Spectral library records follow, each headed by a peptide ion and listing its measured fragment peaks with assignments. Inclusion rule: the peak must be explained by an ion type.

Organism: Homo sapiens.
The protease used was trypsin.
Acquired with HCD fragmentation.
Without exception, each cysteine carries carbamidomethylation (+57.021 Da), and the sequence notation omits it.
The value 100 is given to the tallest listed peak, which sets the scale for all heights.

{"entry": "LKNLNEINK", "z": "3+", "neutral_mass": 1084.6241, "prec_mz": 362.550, "Mz": [844.46, 827.43, 712.40, 695.38, 617.33, 600.30, 599.31, 503.28, 486.78, 485.27, 478.27, 477.77, 470.26, 469.31, 441.32, 374.24, 357.18, 356.23, 339.20, 338.22, 328.23, 261.16, 244.13, 244.09, 243.15, 242.19, 228.13, 226.08, 216.10, 200.14, 147.11, 130.09, 129.10], "intensity": [14, 7, 9, 8, 9, 8, 8, 25, 30, 23, 24, 3, 12, 6, 13, 27, 6, 19, 14, 3, 4, 72, 24, 7, 11, 14, 16, 2, 2, 10, 24, 17, 100], "ion": ["y7", "y7-NH3", "b6", "b6-NH3", "y5", "y5-NH3", "y5-H2O", "y4", "y8 2+", "y4-H2O", "y8-NH3 2+", "y8-H2O 2+", "b8 2+", "b4", "a4", "y3", "int. LNE", "b3", "b3-NH3", "b3-H2O", "a3", "y2", "y2-NH3", "int. NE", "y2-H2O", "b2", "int. NL", "int. NE-H2O", "int. NE-CO", "int. NL-CO", "y1", "y1-NH3", "y1-H2O"]}
Match confidence: 0.99

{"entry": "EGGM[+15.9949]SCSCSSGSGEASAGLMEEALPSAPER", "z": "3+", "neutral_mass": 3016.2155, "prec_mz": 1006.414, "Mz": [1788.63, 1675.53, 1618.54, 1529.48, 1461.47, 1460.47, 1399.69, 1389.43, 1229.59, 1203.36, 1185.36, 1098.55, 1059.31, 1041.30, 972.28, 969.50, 885.25, 867.24, 840.46, 769.42, 725.22, 656.34, 639.31, 638.19, 620.18, 559.28, 478.16, 472.25, 461.17, 460.15, 401.21, 391.13, 390.13, 384.19, 373.12, 330.13, 328.67, 312.12, 261.09, 259.09, 258.11, 242.15, 216.10, 201.09, 187.07, 175.12, 104.05], "intensity": [2, 1, 1, 1, 3, 2, 4, 2, 8, 2, 1, 10, 2, 1, 2, 8, 2, 1, 10, 15, 1, 100, 2, 2, 2, 3, 1, 3, 4, 1, 17, 3, 5, 2, 3, 3, 4, 1, 5, 2, 1, 1, 1, 1, 1, 4, 2], "ion": ["b19", "b18", "b17", "b16-H2O", "b15 13C", "b15", "y13", "b14", "y11", "b12", "b12-H2O", "y10", "b10", "b10-H2O", "b9", "y9", "b8", "b8-H2O", "y8", "y7", "b7", "y6", "y6-NH3", "b6", "b6-H2O", "y5", "b5", "y4", "int. MEEA", "b5-H2O", "y3", "b4", "int. MEE", "y3-NH3", "b4-H2O", "int. EEA", "y6 2+", "int. EEA-H2O", "int. ME", "int. EE", "int. GEA", "int. AGL", "a3", "int. EA", "b2", "y1", "imm. M"]}
Match confidence: 0.99

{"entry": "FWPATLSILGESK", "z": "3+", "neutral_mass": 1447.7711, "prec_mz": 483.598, "Mz": [1000.56, 947.54, 929.53, 803.41, 785.40, 733.41, 716.38, 715.39, 698.37, 688.39, 646.38, 603.29, 585.28, 575.30, 558.31, 549.31, 533.29, 516.27, 515.28, 502.24, 470.26, 420.21, 402.20, 387.19, 383.23, 363.19, 345.18, 334.16, 306.16, 300.15, 274.10, 270.14, 267.15, 252.13, 234.15, 227.18, 217.08, 216.13, 201.12, 199.18, 187.07, 183.11, 173.13, 171.11, 169.10, 159.09, 159.08, 147.11, 141.10, 130.09, 129.10, 120.08], "intensity": [3, 9, 3, 7, 11, 43, 7, 3, 6, 3, 25, 13, 7, 7, 3, 3, 100, 4, 7, 4, 7, 98, 7, 6, 7, 6, 10, 30, 29, 5, 5, 26, 5, 42, 61, 3, 3, 13, 14, 5, 5, 4, 27, 7, 18, 11, 3, 10, 12, 5, 17, 23], "ion": ["y10-H2O", "y9", "y9-H2O", "b7", "b7-H2O", "y7", "b6", "y7-H2O", "b6-H2O", "a6", "y6", "b5", "b5-H2O", "a5", "y11 2+", "y11-H2O 2+", "y5", "y5-NH3", "y5-H2O", "b4", "int. PATLS", "y4", "y4-H2O", "int. LGES", "int. PATL", "y3", "y3-H2O", "b2", "a2", "int. LGE", "int. GES", "int. PAT", "y5 2+", "int. PAT-H2O", "y2", "int. IL", "int. ES", "y2-H2O", "int. LS", "int. IL-CO", "int. GE", "int. LS-H2O", "int. LS-CO", "int. LG", "int. PA", "imm. W", "int. GE-CO", "y1", "int. PA-CO", "y1-NH3", "y1-H2O", "imm. F"]}
Match confidence: 0.99